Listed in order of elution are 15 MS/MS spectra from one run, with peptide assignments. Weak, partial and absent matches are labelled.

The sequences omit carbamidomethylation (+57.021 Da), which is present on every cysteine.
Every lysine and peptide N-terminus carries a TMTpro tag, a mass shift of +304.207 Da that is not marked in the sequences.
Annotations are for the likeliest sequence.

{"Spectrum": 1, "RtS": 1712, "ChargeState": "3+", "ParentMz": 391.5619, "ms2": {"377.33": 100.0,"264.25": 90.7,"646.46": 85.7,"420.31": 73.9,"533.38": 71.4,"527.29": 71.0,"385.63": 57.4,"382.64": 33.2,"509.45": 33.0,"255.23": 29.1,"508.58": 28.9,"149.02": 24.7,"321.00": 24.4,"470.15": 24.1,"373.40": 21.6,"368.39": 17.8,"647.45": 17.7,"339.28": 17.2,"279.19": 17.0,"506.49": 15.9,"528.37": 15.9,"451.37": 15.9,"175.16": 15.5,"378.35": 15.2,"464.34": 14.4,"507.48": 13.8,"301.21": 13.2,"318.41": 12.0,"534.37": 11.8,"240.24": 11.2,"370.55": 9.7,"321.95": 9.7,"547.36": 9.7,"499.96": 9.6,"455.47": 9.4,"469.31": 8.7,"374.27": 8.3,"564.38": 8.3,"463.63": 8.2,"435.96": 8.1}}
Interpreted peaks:
175.16: y1
527.29: y4
264.25: y4++
321.00: y5++
377.33: y6++
420.31: b1
533.38: b2
646.46: b3
435.96: b5++
499.96: b6++
385.63: prec-H2O+++
528.37: y4 M+1
534.37: b2 M+1
647.45: b3 M+1
What it could be:
#1 DLLHSQR - 95%
Explained intensity: 60%
Protein's organism: Homo sapiens
Measured neutral mass: 1171.664 Da
Stretches of unproven order: H4-S5

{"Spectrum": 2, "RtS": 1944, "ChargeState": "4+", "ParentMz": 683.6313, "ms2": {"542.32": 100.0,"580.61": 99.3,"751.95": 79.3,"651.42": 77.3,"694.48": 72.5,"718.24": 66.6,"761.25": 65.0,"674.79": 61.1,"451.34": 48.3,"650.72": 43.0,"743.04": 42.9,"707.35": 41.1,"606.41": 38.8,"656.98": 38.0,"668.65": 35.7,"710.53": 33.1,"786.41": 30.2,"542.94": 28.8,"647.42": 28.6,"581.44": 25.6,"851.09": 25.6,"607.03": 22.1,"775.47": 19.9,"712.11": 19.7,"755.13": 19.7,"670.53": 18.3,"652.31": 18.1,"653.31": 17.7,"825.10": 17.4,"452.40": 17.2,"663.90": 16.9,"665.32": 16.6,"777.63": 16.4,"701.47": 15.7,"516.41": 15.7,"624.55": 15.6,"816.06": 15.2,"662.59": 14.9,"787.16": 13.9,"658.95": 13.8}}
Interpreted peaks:
451.34: y1
651.42: y3
743.04: y8++
786.41: y9++
851.09: y10++
647.42: b4
775.47: b5
624.55: b9++
710.53: b11++
761.25: b12++
825.10: b13++
701.47: b11-H2O++
751.95: b12-H2O++
816.06: b13-H2O++
452.40: y1 M+1
652.31: y3 M+1
What it could be:
#1 EAAAQQQESATTQKAEK - 99%
Explained intensity: 39%
Protein's organism: Homo sapiens
Measured neutral mass: 2730.496 Da
Stretches of unproven order: E1-A4, A10-T11, A15-E16

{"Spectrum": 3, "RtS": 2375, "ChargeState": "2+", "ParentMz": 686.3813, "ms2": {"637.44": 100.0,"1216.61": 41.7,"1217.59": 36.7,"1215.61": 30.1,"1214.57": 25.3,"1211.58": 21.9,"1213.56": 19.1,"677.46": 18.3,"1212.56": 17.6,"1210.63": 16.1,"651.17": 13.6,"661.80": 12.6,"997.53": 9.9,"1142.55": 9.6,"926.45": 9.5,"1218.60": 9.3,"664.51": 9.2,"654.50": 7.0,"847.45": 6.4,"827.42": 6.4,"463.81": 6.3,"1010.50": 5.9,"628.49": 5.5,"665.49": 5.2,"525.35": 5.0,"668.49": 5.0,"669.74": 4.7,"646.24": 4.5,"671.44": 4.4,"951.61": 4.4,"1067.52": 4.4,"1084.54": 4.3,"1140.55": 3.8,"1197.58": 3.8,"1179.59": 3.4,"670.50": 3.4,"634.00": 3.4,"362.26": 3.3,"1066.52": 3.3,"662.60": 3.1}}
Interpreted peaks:
847.45: y8
1010.50: y9
362.26: b1
525.35: b2
827.42: b5
926.45: b6
997.53: b7
1084.54: b8
1197.58: b9
1066.52: b8-H2O
1067.52: b8-NH3
1179.59: b9-H2O
677.46: prec-H2O++
What it could be:
#1 GYSTNVASLR - 90%
Explained intensity: 17%
Protein's organism: Homo sapiens
Measured neutral mass: 1370.748 Da
Stretches of unproven order: S3-N5

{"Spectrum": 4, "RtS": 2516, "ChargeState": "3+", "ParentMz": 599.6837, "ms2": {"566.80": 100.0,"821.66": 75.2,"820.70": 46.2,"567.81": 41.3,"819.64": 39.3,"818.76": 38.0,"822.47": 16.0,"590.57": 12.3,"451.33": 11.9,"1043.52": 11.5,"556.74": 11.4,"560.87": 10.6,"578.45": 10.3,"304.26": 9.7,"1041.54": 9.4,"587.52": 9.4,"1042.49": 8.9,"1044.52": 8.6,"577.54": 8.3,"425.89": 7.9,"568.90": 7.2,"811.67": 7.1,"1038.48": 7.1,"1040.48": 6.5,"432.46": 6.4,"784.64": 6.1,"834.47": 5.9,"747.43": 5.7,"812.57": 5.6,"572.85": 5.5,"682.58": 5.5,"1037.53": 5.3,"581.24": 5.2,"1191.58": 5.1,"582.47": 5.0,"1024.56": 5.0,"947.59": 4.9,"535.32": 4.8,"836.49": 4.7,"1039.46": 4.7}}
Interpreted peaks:
304.26: y2++
425.89: y4++
682.58: y9++
747.43: b4
818.76: b5
947.59: b6
What it could be:
#1 ELLSAEENKR - 90%
Explained intensity: 12%
Protein's organism: Homo sapiens
Measured neutral mass: 1796.029 Da
Stretches of unproven order: L2-S4, E7-N8, K9-R10

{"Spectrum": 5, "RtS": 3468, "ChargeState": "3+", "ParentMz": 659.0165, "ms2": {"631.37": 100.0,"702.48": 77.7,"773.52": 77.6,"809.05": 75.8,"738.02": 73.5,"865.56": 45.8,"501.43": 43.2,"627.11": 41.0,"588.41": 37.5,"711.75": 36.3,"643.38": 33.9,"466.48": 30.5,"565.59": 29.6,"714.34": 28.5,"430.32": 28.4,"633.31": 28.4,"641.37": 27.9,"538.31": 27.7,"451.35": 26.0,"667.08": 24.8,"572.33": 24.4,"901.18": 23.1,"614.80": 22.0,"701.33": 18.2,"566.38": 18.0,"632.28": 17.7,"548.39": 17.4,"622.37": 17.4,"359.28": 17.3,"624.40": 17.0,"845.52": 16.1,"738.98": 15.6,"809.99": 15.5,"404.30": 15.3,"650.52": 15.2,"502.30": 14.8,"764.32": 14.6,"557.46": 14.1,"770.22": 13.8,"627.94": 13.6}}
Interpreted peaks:
359.28: y3
430.32: y4
501.43: y5
572.33: y6
643.38: y7
714.34: y8
845.52: y9
631.37: b9++
667.08: b10++
702.48: b11++
738.02: b12++
773.52: b13++
809.05: b14++
865.56: b15++
901.18: b16++
622.37: b9-H2O++
502.30: y5 M+1
What it could be:
#1 QGPTNEAQMAAAAALAR - 90%
Explained intensity: 58%
Protein's organism: Homo sapiens
Measured neutral mass: 1974.028 Da
Stretches of unproven order: Q1-Q8

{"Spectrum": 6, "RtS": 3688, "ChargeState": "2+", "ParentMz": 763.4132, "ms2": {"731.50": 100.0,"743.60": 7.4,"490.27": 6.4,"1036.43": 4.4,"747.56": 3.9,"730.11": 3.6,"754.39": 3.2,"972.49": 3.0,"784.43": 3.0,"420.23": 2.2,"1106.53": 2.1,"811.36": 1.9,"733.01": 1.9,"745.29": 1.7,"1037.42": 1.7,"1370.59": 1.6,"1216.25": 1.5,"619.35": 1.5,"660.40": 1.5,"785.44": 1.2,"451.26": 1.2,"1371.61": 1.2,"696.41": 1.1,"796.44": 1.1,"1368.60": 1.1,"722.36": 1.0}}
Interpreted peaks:
490.27: y4
1106.53: y9
420.23: b1
1036.43: b6
754.39: prec-H2O++
1037.42: b6 M+1
What it could be:
#1 DQM(ox)LLDTLTR - 60%
Measured neutral mass: 1524.812 Da

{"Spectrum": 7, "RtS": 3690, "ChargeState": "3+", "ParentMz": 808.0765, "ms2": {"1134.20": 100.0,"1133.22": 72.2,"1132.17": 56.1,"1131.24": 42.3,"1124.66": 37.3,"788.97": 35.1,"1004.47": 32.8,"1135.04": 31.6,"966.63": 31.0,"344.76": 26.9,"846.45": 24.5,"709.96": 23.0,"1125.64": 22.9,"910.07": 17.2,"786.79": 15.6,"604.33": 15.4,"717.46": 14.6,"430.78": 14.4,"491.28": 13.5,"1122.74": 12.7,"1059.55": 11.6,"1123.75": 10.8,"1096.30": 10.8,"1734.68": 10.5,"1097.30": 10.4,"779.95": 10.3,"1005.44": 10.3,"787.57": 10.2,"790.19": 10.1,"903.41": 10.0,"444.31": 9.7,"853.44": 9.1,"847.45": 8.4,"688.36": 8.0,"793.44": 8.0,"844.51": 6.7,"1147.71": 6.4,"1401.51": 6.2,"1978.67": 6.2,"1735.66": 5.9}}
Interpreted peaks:
444.31: y3
688.36: y5
344.76: y5++
430.78: y7++
1147.71: y10
709.96: y13++
788.97: y15++
853.44: y16++
910.07: y17++
966.63: y18++
491.28: b1
604.33: b2
717.46: b3
846.45: b4
903.41: b5
1004.47: b6
1734.68: b14
1124.66: b18++
1401.51: y13-NH3
779.95: y15-H2O++
844.51: y16-H2O++
847.45: b4 M+1
1005.44: b6 M+1
1735.66: b14 M+1
What it could be:
#1 WLLEGTPSSASEGDEDLRR - 99%
Explained intensity: 47%
Protein's organism: Homo sapiens
Measured neutral mass: 2421.208 Da
Stretches of unproven order: P7-S9, A10-E12, G13-D14, E15-D16, L17-R18

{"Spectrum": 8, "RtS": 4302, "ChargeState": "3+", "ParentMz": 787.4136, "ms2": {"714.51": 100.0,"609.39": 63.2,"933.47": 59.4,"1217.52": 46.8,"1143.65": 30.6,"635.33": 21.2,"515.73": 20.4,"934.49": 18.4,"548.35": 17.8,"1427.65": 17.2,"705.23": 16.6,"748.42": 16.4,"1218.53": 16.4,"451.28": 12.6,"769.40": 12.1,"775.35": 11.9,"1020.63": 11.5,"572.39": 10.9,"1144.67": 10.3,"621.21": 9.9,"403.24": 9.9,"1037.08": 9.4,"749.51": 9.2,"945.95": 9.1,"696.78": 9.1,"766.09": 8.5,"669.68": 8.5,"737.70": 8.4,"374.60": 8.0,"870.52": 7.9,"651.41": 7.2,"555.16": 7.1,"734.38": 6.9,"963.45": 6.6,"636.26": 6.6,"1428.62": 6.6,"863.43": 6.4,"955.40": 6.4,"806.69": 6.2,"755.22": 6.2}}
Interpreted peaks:
621.21: y5
734.38: y6
1217.52: y10
609.39: y10++
1427.65: y12
714.51: y12++
806.69: y14++
635.33: b4
748.42: b5
403.24: b6++
933.47: b7
515.73: b8++
1143.65: b9
572.39: b9++
870.52: b14++
963.45: b16++
1037.08: b17++
769.40: y13-H2O++
636.26: b4 M+1
934.49: b7 M+1
1144.67: b9 M+1
1218.53: y10 M+1
1428.62: y12 M+1
What it could be:
#1 AMAGLGQPLPQEELDAM(ox)IR - 90%
Explained intensity: 76%
Protein's organism: Homo sapiens
Measured neutral mass: 2359.219 Da
Stretches of unproven order: A1-G4, P10-E13, D15-A16, I18-R19

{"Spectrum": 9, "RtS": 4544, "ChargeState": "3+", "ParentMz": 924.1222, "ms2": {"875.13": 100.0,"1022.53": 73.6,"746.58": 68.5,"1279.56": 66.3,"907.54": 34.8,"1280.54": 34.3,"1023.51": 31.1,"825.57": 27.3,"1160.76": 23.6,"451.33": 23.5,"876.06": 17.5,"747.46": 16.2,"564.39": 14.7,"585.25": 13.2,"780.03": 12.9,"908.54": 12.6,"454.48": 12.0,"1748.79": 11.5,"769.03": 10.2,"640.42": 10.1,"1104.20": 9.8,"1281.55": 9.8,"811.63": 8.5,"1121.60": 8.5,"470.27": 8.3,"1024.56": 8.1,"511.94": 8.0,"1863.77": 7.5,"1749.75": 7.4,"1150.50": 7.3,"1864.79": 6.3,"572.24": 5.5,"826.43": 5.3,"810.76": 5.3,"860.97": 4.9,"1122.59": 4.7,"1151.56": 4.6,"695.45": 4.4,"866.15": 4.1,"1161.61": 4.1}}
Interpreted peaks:
451.33: y1
564.39: y2
695.45: y3
907.54: y5
1022.53: y6
1121.60: y7
746.58: y10++
810.76: y11++
1150.50: b6
1279.56: b7
640.42: b7++
769.03: b9++
825.57: b10++
1104.20: b15++
454.48: y5++ or b4++
511.94: y6++ or b5++
875.13: y12++ or b11++
1160.76: b16++ or y16-H2O++
1748.79: b11 or y12
908.54: y5 M+1
1023.51: y6 M+1
1122.59: y7 M+1
1280.54: b7 M+1
What it could be:
#1 QWQCDQEPCLVDPDMIK - 99%
Explained intensity: 81%
Protein's organism: Homo sapiens
Measured neutral mass: 2769.345 Da
Stretches of unproven order: Q1-Q6, P8-C9, P13-D14

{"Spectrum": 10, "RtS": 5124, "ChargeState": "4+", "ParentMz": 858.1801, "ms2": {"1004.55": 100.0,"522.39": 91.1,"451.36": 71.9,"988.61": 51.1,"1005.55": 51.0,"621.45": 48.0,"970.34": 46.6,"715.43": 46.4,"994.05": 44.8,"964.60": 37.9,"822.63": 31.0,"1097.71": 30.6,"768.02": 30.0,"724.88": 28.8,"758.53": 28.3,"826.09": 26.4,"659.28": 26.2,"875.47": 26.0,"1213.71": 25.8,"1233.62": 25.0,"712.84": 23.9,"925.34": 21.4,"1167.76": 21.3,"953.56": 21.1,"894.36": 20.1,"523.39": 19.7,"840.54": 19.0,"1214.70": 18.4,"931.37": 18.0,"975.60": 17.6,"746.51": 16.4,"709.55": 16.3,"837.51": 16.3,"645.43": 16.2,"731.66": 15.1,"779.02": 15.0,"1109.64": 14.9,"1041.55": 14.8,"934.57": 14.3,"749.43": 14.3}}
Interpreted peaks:
451.36: y1
522.39: y2
621.45: y3
837.51: y5
1213.71: y20++
746.51: b4
875.47: b5
1004.55: b6
724.88: b10++
975.60: b15++
1097.71: b17++
1167.76: b19-H2O++
523.39: y2 M+1
1005.55: b6 M+1
What it could be:
#1 QLAEEEPMDTDQGNSMLSAIQSEVAK - 90%
Explained intensity: 46%
Protein's organism: Homo sapiens
Measured neutral mass: 3428.691 Da
Stretches of unproven order: Q1-E4, P7-T10, D11-S15, M16-L17, S18-Q21, S22-E23

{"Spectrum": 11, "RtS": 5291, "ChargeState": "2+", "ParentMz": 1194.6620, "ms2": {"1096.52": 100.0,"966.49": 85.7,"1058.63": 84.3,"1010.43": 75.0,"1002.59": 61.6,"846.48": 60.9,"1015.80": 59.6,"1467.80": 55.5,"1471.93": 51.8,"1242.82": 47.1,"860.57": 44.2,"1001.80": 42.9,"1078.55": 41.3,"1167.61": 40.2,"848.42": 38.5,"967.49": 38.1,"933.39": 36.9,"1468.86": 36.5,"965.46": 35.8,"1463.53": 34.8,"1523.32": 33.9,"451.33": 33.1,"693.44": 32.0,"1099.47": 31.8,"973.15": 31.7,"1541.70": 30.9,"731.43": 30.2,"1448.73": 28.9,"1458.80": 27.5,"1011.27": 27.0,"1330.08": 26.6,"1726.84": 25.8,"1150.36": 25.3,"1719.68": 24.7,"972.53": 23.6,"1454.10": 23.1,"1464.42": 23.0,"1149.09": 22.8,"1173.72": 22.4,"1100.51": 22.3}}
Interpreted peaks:
451.33: y1
965.46: b7
What it could be:
#1 EASSASQFEELEIVLK - 60%
Measured neutral mass: 2387.309 Da

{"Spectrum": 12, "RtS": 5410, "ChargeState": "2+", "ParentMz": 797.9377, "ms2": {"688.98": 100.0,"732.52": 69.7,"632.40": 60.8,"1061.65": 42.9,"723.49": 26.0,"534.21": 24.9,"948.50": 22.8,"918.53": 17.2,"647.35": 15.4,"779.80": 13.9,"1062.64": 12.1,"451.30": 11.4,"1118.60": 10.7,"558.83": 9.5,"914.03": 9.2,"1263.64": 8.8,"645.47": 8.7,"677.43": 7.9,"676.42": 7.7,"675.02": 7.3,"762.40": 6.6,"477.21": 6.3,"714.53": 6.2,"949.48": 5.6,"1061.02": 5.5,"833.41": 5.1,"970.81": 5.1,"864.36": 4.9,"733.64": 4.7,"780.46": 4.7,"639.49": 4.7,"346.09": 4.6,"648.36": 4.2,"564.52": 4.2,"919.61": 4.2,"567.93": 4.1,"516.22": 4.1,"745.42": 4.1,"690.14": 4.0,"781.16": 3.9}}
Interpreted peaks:
677.43: y6
645.47: b3
918.53: b5
1263.64: b8
919.61: b5 M+1
What it could be:
#1 QIVCISEEISL - 90%
Explained intensity: 8%
Protein's organism: Homo sapiens
Measured neutral mass: 1593.861 Da
Stretches of unproven order: Q1-V3, C4-I5, S6-E8, I9-L11

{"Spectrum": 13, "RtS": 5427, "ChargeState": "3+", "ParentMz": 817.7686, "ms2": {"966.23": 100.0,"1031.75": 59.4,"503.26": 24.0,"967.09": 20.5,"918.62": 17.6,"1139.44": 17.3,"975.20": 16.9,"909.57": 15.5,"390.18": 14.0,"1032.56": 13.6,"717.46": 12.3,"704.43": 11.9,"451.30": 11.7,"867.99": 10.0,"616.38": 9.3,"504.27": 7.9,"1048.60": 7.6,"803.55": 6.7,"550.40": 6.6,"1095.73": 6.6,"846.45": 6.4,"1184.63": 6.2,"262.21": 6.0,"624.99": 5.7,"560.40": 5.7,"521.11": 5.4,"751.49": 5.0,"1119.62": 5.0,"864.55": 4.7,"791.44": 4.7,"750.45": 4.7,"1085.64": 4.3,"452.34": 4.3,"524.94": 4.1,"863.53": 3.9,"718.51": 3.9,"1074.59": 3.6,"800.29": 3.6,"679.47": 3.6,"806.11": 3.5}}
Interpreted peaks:
262.21: y2
390.18: y3
503.26: y4
616.38: y5
717.46: y6
846.45: y7
1074.59: y9
704.43: b4
791.44: b5
1048.60: b8
1119.62: b9
624.99: b10++
803.55: b13++
867.99: b14++
918.62: b15++
975.20: b16++
1031.75: b17++
1095.73: b18++
1139.44: b19++
909.57: b15-H2O++
966.23: b16-H2O++
504.27: y4 M+1
718.51: y6 M+1
What it could be:
#1 VNSVSSGLAEEDLETLLQSR - 99%
Explained intensity: 77%
Protein's organism: Homo sapiens
Measured neutral mass: 2450.284 Da
Stretches of unproven order: V1-V4, S6-L8, D12-L13

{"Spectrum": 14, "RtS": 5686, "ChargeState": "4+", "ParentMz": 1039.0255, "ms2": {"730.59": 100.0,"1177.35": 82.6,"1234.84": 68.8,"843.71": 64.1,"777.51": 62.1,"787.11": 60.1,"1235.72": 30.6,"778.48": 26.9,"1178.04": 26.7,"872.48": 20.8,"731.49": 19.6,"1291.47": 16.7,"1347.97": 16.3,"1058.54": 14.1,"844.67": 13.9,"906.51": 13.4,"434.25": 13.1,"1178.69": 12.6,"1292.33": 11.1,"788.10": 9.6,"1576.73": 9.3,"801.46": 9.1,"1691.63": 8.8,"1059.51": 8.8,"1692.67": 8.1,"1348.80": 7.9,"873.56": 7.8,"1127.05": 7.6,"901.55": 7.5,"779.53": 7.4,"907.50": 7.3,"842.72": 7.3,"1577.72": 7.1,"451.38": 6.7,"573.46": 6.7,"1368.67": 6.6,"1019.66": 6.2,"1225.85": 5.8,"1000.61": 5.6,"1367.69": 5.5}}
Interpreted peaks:
451.38: y1
777.51: y5
906.51: y6
1019.66: y7
1177.35: y20++
1234.84: y21++
1291.47: y22++
1347.97: y23++
434.25: b1
801.46: b5
872.48: b6
1058.54: b7
573.46: b8++
787.11: b12++
843.71: b13++
730.59: b11++ or b4
778.48: y5 M+1
873.56: b6 M+1
907.50: y6 M+1
1059.51: b7 M+1
What it could be:
#1 EPQAAAWSSQVLLDPDGDELSESSMSVLEPGTAK - 90%
Explained intensity: 74%
Protein's organism: Homo sapiens
Measured neutral mass: 4152.073 Da
Stretches of unproven order: P2-A5, S9-V11, P15-V27, P30-A33

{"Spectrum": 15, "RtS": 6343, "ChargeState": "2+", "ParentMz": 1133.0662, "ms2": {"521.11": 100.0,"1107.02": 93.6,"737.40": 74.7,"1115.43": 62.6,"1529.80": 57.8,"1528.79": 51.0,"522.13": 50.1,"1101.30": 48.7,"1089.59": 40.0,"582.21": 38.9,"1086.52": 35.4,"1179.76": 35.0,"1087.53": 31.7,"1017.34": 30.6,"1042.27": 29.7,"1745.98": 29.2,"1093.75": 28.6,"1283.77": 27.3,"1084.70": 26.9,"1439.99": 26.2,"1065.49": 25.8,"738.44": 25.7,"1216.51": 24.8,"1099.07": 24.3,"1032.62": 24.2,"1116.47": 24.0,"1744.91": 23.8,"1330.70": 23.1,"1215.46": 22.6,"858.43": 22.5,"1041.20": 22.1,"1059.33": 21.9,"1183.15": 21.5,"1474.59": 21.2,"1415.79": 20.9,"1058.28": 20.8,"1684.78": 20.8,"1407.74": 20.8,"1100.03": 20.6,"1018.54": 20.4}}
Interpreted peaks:
582.21: y4
858.43: y6
1086.52: y8
1215.46: y9
1415.79: y11
1528.79: y12
737.40: b4
1179.76: b8
1407.74: b10
1032.62: b7-H2O
738.44: b4 M+1
1529.80: y12 M+1
What it could be:
#1 TESDLSIEVEFEYPFR - 90%
Explained intensity: 31%
Protein's organism: Homo sapiens
Measured neutral mass: 2264.118 Da
Stretches of unproven order: T1-D4, S6-I7, V9-E10, F11-E12, Y13-R16

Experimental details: organism=Homo sapiens. Conditions of this sample: material: retina (macular punch inferior to fovea); mixed in multiplex: post-mortem interval 12 h and 18 h, 7 donors; fraction: high pH fraction 22% acetonitrile. The protease here was trypsin. Acquired on Orbitrap Eclipse with CID. MS2 resolution: low (0.5 m/z tolerance).